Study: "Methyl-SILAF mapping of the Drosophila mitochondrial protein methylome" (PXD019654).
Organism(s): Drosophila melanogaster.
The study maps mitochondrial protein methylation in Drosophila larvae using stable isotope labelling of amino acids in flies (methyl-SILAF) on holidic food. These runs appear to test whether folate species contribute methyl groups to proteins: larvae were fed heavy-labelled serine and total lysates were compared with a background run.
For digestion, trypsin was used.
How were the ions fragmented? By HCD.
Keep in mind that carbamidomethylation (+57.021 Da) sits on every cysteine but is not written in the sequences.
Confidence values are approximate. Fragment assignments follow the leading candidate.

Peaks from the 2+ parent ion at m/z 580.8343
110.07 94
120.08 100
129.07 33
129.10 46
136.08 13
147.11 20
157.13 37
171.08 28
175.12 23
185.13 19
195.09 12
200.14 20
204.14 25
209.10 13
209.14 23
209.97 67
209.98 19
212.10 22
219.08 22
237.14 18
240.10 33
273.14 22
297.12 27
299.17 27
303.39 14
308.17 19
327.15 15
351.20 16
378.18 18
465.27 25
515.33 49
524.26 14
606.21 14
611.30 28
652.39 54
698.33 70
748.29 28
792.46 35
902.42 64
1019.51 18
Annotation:
* 175.12 = y1
* 515.33 = y5
* 652.39 = y6
* 465.27 = b9(2+)
* 378.18 = b4-H2O
* 308.17 = int(LHG)
* 110.07 = immonium H
Potential peptides:
1. [+27.9949]-VGPNLHGLIGR (confidence 0.30)
2. anything else (confidence 0.70)